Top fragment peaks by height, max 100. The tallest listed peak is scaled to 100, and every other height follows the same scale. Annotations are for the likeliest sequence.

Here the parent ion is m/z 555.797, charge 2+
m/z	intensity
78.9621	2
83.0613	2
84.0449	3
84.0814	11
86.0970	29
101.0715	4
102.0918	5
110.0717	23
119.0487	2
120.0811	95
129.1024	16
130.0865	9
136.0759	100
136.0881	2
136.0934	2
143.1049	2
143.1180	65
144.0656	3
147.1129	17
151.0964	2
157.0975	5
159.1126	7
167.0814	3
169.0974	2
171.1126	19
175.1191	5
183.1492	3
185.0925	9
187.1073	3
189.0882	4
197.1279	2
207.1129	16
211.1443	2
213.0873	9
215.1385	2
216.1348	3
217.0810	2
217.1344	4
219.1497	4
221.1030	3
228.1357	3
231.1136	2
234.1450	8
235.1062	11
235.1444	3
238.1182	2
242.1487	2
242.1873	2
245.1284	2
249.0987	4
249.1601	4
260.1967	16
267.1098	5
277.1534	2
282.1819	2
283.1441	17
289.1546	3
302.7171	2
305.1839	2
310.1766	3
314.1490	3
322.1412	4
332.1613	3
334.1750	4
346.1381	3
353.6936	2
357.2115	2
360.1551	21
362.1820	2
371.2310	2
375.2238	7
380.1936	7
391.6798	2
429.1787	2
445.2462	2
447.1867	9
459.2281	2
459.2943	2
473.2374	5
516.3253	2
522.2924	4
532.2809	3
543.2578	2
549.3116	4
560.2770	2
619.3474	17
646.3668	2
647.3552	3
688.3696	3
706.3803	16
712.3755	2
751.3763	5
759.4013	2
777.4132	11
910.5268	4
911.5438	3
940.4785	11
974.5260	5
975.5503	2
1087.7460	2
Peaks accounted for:
y1+	147.1129
y2+	260.1967
y3+	375.2238
y4+	522.2924
y5+	619.3474
y5++	310.1766
y6+	706.3803
y6++	353.6936
y7+	777.4132
y8+	940.4785
b2+	171.1126
b3+	334.1750
y1-H2O+	129.1024
y1-NH3+	130.0865
y2-H2O+	242.1873
y3-H2O+	357.2115
y6-H2O+	688.3696
y7-H2O+	759.4013
a2+	143.1180
internal-SP-CO	157.0975
internal-SP-H2O	167.0814
internal-SP	185.0925
internal-YA-CO	207.1129
internal-PF-CO	217.1344
internal-YA	235.1062
internal-PF	245.1284
internal-SPF-H2O	314.1490
internal-YAS	322.1412
internal-SPF	332.1613
internal-PFD	360.1551
internal-SPFD	447.1867
internal-PFDL	473.2374
immonium K-NH3	84.0814
immonium L/I	86.0970
immonium F	120.0811
immonium Y	136.0759
Match: AVYASPFDLK
Confidence: almost certain, 99%
Modified residues: none | Monoisotopic mass: 1109.5757 Da | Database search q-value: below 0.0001 | Source protein: Large ribosomal subunit protein bL9m (mrpl-9, Q95X39) | Position in protein: 101-110 | Stretches of unproven order: A1-V2

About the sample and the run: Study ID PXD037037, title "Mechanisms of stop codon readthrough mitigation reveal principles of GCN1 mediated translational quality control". The study covers Caenorhabditis elegans and Homo sapiens. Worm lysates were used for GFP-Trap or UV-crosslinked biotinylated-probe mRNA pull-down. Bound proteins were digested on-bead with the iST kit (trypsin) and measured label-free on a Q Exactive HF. Protease: trypsin. Setup: Q Exactive HF, HCD.